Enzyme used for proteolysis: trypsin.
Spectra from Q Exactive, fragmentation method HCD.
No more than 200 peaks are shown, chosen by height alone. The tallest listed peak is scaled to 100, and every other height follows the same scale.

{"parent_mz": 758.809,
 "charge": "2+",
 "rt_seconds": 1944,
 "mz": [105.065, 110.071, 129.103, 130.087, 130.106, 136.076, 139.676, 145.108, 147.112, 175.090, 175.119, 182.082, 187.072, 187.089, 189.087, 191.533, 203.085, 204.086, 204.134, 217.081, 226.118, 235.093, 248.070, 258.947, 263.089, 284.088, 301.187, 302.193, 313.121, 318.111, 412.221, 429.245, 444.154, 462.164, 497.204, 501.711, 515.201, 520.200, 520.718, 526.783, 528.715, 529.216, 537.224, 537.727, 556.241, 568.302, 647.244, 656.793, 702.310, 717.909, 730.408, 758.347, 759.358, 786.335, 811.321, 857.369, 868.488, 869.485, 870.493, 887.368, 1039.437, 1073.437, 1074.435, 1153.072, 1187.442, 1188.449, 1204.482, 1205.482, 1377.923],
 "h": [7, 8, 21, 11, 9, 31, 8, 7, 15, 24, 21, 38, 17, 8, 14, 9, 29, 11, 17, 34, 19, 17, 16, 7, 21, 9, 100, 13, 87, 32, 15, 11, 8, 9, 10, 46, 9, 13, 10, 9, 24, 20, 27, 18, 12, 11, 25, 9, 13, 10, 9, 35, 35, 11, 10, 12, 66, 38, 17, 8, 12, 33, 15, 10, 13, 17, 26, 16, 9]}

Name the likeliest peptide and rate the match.
SENKNEGQDAMMY (very strong, 99%)

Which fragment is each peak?
136.076 [immonium Y] | 182.082 [y1] | 189.087 [a2] | 217.081 [b2] | 313.121 [y2] | 318.111 [int. DAM] | 444.154 [y3] | 501.711 [b9++] | 515.201 [y4] | 528.715 [b10-NH3++] | 529.216 [b10-NH3++ isotope] | 537.224 [b10++] | 537.727 [b10++ isotope] | 556.241 [b5-NH3] | 702.310 [b6] | 887.368 [b8] | 1073.437 [b10] | 1074.435 [b10 isotope] | 1187.442 [b11-NH3] | 1188.449 [b11-NH3 isotope] | 1204.482 [b11] | 1205.482 [b11 isotope]

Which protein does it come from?
Neuroplastin (Nptn, P97300), residues 245 to 257.